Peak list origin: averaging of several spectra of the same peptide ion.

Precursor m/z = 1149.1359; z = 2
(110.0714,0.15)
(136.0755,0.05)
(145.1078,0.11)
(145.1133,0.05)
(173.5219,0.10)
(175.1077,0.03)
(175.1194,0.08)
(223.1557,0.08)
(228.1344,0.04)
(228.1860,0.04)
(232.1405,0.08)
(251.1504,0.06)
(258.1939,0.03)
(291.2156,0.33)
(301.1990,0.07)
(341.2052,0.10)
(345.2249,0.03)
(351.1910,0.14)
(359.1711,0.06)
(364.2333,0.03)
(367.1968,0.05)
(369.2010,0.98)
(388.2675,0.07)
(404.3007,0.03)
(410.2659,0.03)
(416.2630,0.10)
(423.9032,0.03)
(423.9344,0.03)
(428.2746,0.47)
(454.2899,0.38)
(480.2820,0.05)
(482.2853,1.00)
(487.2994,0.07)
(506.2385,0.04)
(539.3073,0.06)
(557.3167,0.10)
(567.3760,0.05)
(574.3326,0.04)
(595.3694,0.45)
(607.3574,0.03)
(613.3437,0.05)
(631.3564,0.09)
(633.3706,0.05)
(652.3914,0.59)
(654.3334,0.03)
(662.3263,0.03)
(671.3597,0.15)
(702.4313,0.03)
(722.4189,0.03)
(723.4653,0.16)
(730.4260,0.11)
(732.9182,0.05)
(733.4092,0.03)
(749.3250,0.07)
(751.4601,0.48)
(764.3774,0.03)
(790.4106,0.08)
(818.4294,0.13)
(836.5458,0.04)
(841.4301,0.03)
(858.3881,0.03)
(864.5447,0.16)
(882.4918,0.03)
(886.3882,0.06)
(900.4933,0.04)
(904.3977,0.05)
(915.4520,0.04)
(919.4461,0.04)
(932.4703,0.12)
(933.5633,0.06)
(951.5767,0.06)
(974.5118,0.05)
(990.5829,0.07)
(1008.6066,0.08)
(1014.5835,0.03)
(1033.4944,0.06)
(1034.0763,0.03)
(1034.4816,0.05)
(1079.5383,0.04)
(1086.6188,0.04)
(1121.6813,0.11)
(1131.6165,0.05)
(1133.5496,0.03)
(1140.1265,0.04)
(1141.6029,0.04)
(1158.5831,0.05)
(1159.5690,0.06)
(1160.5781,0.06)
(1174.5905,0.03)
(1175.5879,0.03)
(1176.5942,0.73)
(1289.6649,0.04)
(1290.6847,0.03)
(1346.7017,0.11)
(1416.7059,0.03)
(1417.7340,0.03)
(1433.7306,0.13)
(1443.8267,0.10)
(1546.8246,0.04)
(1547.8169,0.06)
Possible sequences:
- [iTRAQ4plex]-SHIIGVISGIPFNFNEHK[iTRAQ4plex], probability 0.99
PTMs: an iTRAQ 4-plex tag on the N-terminus and an iTRAQ 4-plex tag on K18
Chemical formula: C101[13C]6H165N27[15N]2O27
Cleavages seen: 17 of 17
Order not fixed by the main ion series: none
Annotated peaks: 110.0714 = Imm-H | 145.1078 = cleaved tag | 223.1557 = internal HI-CO | 232.1405 = b1 | 251.1504 = internal HI | 291.2156 = y1 | 341.2052 = a2 | 351.1910 = b2-H2O | 359.1711 = internal PFN | 364.2333 = internal HII | 369.2010 = b2 | 410.2659 = y2-H2O | 428.2746 = y2 | 454.2899 = a3 | 482.2853 = b3 | 506.2385 = internal PFNF | 539.3073 = y3-H2O | 557.3167 = y3 | 567.3760 = a4 | 595.3694 = b4 | 652.3914 = b5 | 654.3334 = y4-NH3 | 671.3597 = y4 | 723.4653 = a6 | 749.3250 = internal PFNFNE | 751.4601 = b6 | 818.4294 = y5 | 836.5458 = a7 | 864.5447 = b7 | 915.4520 = y6-NH3 | 932.4703 = y6 | 933.5633 = b8-H2O | 951.5767 = b8 | 990.5829 = b9-H2O | 1008.6066 = b9 | 1079.5383 = y7 | 1121.6813 = b10 | 1140.1265 = prec-H2O(2+) | 1158.5831 = y8-H2O | 1159.5690 = y8-NH3 | 1160.5781 = y8-NH3+i | 1176.5942 = y8 | 1346.7017 = y10 | 1416.7059 = y11-NH3 | 1433.7306 = y11 | 1546.8246 = y12 | 1547.8169 = y12+i

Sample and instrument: Taxonomy: Plasmodium falciparum. Fragmentation = HCD.